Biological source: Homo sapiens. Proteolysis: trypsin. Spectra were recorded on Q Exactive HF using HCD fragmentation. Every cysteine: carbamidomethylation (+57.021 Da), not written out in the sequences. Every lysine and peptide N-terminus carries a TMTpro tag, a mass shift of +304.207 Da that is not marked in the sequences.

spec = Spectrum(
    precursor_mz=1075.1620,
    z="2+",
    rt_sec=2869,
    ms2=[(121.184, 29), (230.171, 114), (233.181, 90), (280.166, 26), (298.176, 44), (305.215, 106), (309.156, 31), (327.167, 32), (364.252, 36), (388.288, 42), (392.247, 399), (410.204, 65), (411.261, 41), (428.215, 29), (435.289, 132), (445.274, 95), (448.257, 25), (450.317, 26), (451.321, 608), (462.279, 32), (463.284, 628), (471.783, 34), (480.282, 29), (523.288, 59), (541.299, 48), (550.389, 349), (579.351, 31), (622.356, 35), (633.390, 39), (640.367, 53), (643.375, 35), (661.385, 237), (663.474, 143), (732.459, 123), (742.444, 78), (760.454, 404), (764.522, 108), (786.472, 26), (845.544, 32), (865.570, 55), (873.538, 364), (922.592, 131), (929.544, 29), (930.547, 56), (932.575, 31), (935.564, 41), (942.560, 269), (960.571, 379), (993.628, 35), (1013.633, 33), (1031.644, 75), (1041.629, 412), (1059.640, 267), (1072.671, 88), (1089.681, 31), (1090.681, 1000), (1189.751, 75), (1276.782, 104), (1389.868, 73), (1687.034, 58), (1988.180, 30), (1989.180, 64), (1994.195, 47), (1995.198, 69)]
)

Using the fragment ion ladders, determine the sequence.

The precursor has m/z 1075.1620 and charge 2+, which gives a neutral mass of 2148.309 Da.

y ions, from the C-terminus, starting at water plus a proton (19.018):
y1 451.321: +432.303 = K(+304.21)
y2 550.389: +99.068 = V
y3 663.474: +113.085 = L/I
y4 764.522: +101.048 = T
y5 865.570: +101.048 = T
y6 922.592: +57.022 = G
y7 993.628: +71.036 = A
y8 1090.681: +97.053 = P
y9 1189.751: +99.070 = V
y10 1276.782: +87.031 = S
y11 1389.868: +113.086 = L/I
y ion 1687.034: +297.166 = residues not identified by this step
Delta mass, final y ion to intact peptide (MH+): 462.28 = possibly A + S, or G + T, after taking off the terminal +304.21

b series read N-terminus first; origin at a proton (1.007):
b1 392.247: +391.240 = S with the terminal +304.21
b2 463.284: +71.037 = A
b4 661.385: +198.101 = possibly P + T
b5 760.454: +99.069 = V
b6 873.538: +113.084 = L/I
b7 960.571: +87.033 = S
b8 1059.640: +99.069 = V

Sequence with mass gaps: SA<198.101>VLSVPAGTTLVK. I and L are not distinguished.

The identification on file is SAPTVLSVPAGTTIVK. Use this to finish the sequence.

The gap of 198.101 is PT, calculated 198.100.
Its calculated mass is 2148.302 Da, and the precursor gives 2148.309.

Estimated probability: 99%
Marked peaks:
* 451.321 = y1
* 550.389 = y2
* 663.474 = y3
* 764.522 = y4
* 865.570 = y5
* 922.592 = y6
* 993.628 = y7
* 1090.681 = y8
* 1189.751 = y9
* 1276.782 = y10
* 1389.868 = y11
* 1687.034 = y14
* 392.247 = b1
* 463.284 = b2
* 661.385 = b4
* 760.454 = b5
* 873.538 = b6
* 960.571 = b7
* 1059.640 = b8
* 1072.671 = y8-H2O
* 445.274 = b2-H2O
* 643.375 = b4-H2O
* 742.444 = b5-H2O
* 942.560 = b7-H2O
* 1041.629 = b8-H2O
* 364.252 = a1
* 435.289 = a2
* 633.390 = a4
* 732.459 = a5
* 845.544 = a6
* 932.575 = a7
* 1031.644 = a8
* 280.166 = internal PTV-H2O
* 298.176 = internal PTV
* 327.167 = internal PAGT
* 411.261 = internal PTVL
* 428.215 = internal PAGTT
* 541.299 = internal PAGTTI
* 305.215 = tag ion